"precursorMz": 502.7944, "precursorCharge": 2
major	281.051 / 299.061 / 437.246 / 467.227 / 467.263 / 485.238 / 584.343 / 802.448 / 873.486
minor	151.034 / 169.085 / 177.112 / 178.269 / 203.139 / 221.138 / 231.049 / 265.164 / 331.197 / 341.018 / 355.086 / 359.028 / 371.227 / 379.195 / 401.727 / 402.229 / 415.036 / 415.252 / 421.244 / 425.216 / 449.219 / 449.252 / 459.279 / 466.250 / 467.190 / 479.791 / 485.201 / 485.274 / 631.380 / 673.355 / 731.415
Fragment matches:
203.139  y2+
421.244  y4+
631.380  y6+
584.343  b5+
731.415  b6+
802.448  b7+
873.486  b8+
Interpretation: LPYPIFAAI
Confidence: 0.99
Mods: none
Calculated monoisotopic mass: 1003.5743 Da
Mass error: -0.0 ppm
Share of listed intensity explained: 33%
Cleavages seen: 5 of 8
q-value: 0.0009
Source protein: Cytosolic phospholipase A2 gamma (PLA2G4C, Q9UP65)
Location: 167-175
Taxon: Homo sapiens
Stretches of unproven order: L1-Y3, P4-I5

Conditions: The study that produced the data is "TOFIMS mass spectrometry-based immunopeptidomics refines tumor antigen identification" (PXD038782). Taxon: Homo sapiens. The sample: extract: HLA ligand immunoaffinity purification; method: Orbitrap Fusion Lumos DDA. Note that the peptides were measured with no protease digestion. Dissociation method: CID.